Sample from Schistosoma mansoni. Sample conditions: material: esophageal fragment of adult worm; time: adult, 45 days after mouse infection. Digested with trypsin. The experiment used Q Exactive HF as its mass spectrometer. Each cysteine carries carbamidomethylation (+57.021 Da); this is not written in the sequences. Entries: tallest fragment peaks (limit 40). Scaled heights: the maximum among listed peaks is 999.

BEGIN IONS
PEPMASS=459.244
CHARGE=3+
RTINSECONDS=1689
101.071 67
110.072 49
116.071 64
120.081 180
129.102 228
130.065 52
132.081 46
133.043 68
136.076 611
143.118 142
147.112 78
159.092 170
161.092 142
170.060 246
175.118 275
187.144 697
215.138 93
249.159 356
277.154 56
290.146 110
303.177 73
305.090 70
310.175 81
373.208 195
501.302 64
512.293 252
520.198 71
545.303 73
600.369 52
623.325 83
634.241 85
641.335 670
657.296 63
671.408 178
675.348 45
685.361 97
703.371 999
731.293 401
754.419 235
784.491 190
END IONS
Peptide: TSSGCVLAVKPEK, probability 90%
Modifications: only the fixed ones
Bonds covered: 6 of 12
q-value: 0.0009
Protein: Cysteine-rich with egf-like domains protein (A0A3Q0KQR3)
Protein positions: 327-339
Neutral mass: 1374.710 Da
Marked peaks: y1 = 147.11 | y3 = 373.21 | y4 = 501.30 | y5 = 600.37 | y6 = 671.41 | y7 = 784.49 | y1-H2O = 129.10 | a2 = 161.09 | immonium C(cam) = 133.04